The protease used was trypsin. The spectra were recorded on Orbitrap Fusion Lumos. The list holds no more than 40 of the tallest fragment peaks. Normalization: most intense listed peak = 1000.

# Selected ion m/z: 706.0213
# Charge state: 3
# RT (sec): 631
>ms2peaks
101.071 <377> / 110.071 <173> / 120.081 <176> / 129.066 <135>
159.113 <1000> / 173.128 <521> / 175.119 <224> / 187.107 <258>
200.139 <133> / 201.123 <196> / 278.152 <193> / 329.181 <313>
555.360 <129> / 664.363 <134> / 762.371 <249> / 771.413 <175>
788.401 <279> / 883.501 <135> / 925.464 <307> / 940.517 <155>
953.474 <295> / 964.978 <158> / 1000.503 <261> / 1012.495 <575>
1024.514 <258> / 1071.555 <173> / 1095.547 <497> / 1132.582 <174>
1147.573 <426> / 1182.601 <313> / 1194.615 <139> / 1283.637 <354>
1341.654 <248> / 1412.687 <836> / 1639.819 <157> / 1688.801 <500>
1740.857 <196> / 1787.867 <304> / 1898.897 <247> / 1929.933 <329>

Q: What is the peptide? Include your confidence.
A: SLQVFEETGISHSEFLHR
Reliability: 99%

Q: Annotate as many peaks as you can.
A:
- 175.119: y1
- 788.401: y6
- 925.464: y7
- 1012.495: y8
- 1182.601: y10
- 1283.637: y11
- 1412.687: y12
- 1688.801: y14
- 1787.867: y15
- 201.123: b2
- 329.181: b3
- 278.152: y4-NH3 2+
- 762.371: y13-H2O 2+
- 1898.897: y16-NH3
- 173.128: a2
- 101.071: Imm-Q
- 110.071: Imm-H
- 120.081: Imm-F

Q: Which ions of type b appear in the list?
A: b2 and b3.

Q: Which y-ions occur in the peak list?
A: y1, y6, y7, y8, y10, y11, y12, y14 and y15.

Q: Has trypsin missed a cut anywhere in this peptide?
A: No missed sites.

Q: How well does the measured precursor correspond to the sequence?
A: Calculated m/z: 706.0201; error: +1.7 ppm.